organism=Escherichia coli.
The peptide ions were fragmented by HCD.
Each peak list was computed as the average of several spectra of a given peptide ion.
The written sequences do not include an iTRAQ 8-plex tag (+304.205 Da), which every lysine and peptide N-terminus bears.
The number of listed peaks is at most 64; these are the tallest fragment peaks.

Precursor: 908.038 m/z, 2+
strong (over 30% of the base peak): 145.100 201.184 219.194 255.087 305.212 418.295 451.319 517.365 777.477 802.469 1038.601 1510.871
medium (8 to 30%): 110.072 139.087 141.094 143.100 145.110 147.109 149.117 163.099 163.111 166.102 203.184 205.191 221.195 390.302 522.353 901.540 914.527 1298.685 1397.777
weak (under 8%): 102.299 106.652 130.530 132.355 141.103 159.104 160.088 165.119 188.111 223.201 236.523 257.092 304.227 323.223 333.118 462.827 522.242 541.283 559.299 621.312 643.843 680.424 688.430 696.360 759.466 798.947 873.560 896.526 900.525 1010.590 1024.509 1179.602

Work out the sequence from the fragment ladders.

The 2+ precursor ion, m/z 908.038, has neutral mass 1814.061 Da.

y series, C-terminal end first, starting from the mass of water plus a proton (19.018):
y1 451.319: +432.301 = K(+304.21)
y2 522.353: +71.034 = A
y4 680.424: +158.071 = a gap (could be A + S, or G + T, in either order)
y5 777.477: +97.053 = P
y6 914.527: +137.050 = H
y(n) 1397.777: +483.250 = a gap (residues unknown)
Final y -> MH+: 417.29 = L/I with the terminal +304.21

With a proton (1.007) as the starting point, the b ladder from the N-terminus reads:
b1 418.295: +417.288 = L/I with the terminal +304.21
b2 517.365: +99.070 = V
b4 688.430: +171.065 = a gap (could be G + N, in either order)
b5 802.469: +114.039 = N
b6 901.540: +99.071 = V
b7 1038.601: +137.061 = H

These steps get as far as LV(171.065 Da)NVHP(158.071 Da)AK, leaving the gaps open. Each L may be isoleucine.

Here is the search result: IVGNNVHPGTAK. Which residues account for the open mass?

- GN: calculated 171.064, observed 171.065
- GT: calculated 158.069, observed 158.071
Peptide mass: 1814.062 Da (calculated).

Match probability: 99%
Assignments:
451.319	y(1)
522.353	y(2)
680.424	y(4)
777.477	y(5)
914.527	y(6)
1397.777	y(11)
418.295	b(1)
517.365	b(2)
688.430	b(4)
802.469	b(5)
901.540	b(6)
1038.601	b(7)
759.466	y(5)-H2O
896.526	y(6)-H2O
390.302	a(1)
110.072	imm. H
305.212	cleaved tag